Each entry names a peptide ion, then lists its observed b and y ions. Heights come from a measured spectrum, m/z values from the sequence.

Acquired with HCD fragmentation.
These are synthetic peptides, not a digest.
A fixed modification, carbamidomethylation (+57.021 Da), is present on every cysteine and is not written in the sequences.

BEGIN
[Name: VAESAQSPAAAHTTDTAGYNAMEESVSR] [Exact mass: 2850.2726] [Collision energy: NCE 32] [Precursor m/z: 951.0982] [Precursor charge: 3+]
171.113   100.0 "b2+"
175.119   20.2 "y1+"
262.151   9.5 "y2+"
300.155   29.0 "b3+"
361.219   9.0 "y3+"
387.187   12.8 "b4+"
448.251   33.8 "y4+"
458.225   13.6 "b5+"
577.294   27.6 "y5+"
586.283   5.8 "b6+"
657.293   4.2 "y12++"
673.315   7.7 "b7+"
706.337   37.8 "y6+"
837.377   50.2 "y7+"
908.414   38.5 "y8+"
912.442   5.0 "b10+"
934.908   25.7 "y17++"
970.426   9.6 "y18++"
983.479   4.7 "b11+"
1005.945   7.0 "y19++"
1022.457   50.5 "y9+"
1041.463   11.5 "y20++"
1089.990   75.1 "y21++"
1133.506   61.0 "y22++"
1185.521   17.8 "y10+"
1233.053   21.3 "y24++"
1242.542   58.7 "y11+"
1276.570   39.7 "y25++"
1313.579   21.2 "y12+"
1341.091   21.6 "y26++"
1376.609   5.9 "y27++"
1414.627   33.8 "y13+"
1529.654   17.5 "y14+"
1630.701   20.2 "y15+"
1731.749   30.6 "y16+"
1868.808   14.2 "y17+"
1939.845   4.0 "y18+"
END

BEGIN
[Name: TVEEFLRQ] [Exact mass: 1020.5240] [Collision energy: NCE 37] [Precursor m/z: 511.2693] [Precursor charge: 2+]
147.076   12.9 "y1+"
201.123   26.4 "b2+"
282.169   1.7 "y4++"
303.178   9.9 "y2+"
330.166   2.4 "b3+"
416.262   9.9 "y3+"
459.209   1.0 "b4+"
563.330   27.1 "y4+"
692.373   30.7 "y5+"
821.415   100.0 "y6+"
875.462   1.0 "b7+"
920.484   4.4 "y7+"
END

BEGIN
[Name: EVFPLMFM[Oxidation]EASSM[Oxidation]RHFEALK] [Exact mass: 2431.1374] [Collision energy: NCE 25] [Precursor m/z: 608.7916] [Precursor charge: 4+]
147.113   3.0 "y1+"
229.118   11.2 "b2+"
376.187   1.4 "b3+"
524.274   2.0 "y8++"
572.601   7.8 "y14+++"
611.306   7.0 "y10++"
616.281   5.4 "y15+++"
646.824   5.7 "y11++"
653.976   7.5 "y16+++"
686.327   100.0 "y17+++"
711.346   7.7 "y12++"
735.349   32.1 "y18+++"
784.863   6.8 "y13++"
858.398   8.3 "y14++"
923.918   8.3 "y15++"
980.460   2.7 "y16++"
END

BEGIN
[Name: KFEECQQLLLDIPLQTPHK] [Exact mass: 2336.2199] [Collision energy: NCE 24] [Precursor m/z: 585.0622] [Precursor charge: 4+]
147.113   1.9 "y1+"
276.171   3.3 "b2+"
284.172   2.1 "y2+"
347.647   4.3 "b5++"
381.224   9.4 "y3+"
387.892   2.6 "y10+++"
405.213   9.5 "b3+"
410.737   52.4 "y7++"
411.676   16.5 "b6++"
425.587   5.2 "y11+++"
467.279   20.2 "y8++"
475.705   30.8 "b7++"
482.272   7.2 "y4+"
524.793   15.5 "y9++"
532.247   15.9 "b8++"
534.256   13.8 "b4+"
581.335   43.1 "y10++"
588.790   4.7 "b9++"
610.331   9.0 "y5+"
637.877   43.6 "y11++"
645.332   2.3 "b10++"
694.286   12.7 "b5+"
694.419   17.3 "y12++"
702.845   3.0 "b11++"
723.415   4.2 "y6+"
758.448   4.0 "y13++"
820.468   100.0 "y7+"
822.345   12.3 "b6+"
822.478   5.2 "y14++"
933.552   4.9 "y8+"
950.404   28.7 "b7+"
1048.579   10.9 "y9+"
1063.488   12.2 "b8+"
1161.663   2.9 "y10+"
1176.572   2.9 "b9+"
END

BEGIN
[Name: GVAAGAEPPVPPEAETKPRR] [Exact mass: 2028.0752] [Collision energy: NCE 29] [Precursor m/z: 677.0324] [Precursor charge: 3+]
157.097   3.5 "b2+"
175.119   4.5 "y1+"
228.134   10.1 "b3+"
299.171   2.1 "b4+"
427.230   3.7 "b6+"
556.273   4.5 "b7+"
590.825   9.2 "y10++"
640.359   1.4 "y11++"
688.886   7.0 "y12++"
737.412   100.0 "y13++"
801.934   10.9 "y14++"
837.452   7.1 "y15++"
865.963   23.2 "y16++"
901.481   6.7 "y17++"
937.000   4.8 "y18++"
1180.643   1.7 "y10+"
END

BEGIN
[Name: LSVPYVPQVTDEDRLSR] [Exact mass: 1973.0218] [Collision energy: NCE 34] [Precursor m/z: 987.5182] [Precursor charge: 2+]
175.119   22.9 "y1+"
201.123   23.2 "b2+"
262.151   5.1 "y2+"
375.235   19.3 "y3+"
397.245   4.6 "b4+"
531.336   47.9 "y4+"
560.308   13.7 "b5+"
646.363   4.8 "y5+"
658.334   73.0 "y11++"
707.868   21.0 "y12++"
775.406   25.5 "y6+"
837.926   100.0 "y14++"
887.460   11.1 "y15++"
930.976   3.6 "y16++"
991.480   4.6 "y8+"
1315.660   46.9 "y11+"
1674.845   4.2 "y14+"
END

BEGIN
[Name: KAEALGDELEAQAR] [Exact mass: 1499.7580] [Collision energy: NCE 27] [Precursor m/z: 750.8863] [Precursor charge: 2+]
175.119   7.5 "y1+"
200.139   12.5 "b2+"
246.156   5.5 "y2+"
329.182   18.6 "b3+"
374.215   5.4 "y3+"
400.219   20.0 "b4+"
445.252   22.3 "y4+"
494.738   0.7 "y9++"
513.303   42.1 "b5+"
528.764   0.5 "b10++"
551.280   2.7 "y10++"
570.325   7.2 "b6+"
574.294   13.3 "y5+"
586.799   1.6 "y11++"
628.312   1.3 "b12++"
651.320   2.5 "y12++"
663.830   0.7 "b13++"
685.352   19.3 "b7+"
686.839   2.5 "y13++"
687.378   16.6 "y6+"
814.394   5.6 "b8+"
816.421   28.2 "y7+"
927.478   4.7 "b9+"
931.448   17.1 "y8+"
988.469   100.0 "y9+"
1056.521   8.6 "b10+"
1101.553   37.4 "y10+"
1127.558   2.9 "b11+"
1172.591   30.2 "y11+"
1255.616   1.9 "b12+"
1301.633   22.5 "y12+"
1326.654   2.6 "b13+"
1372.670   24.3 "y13+"
END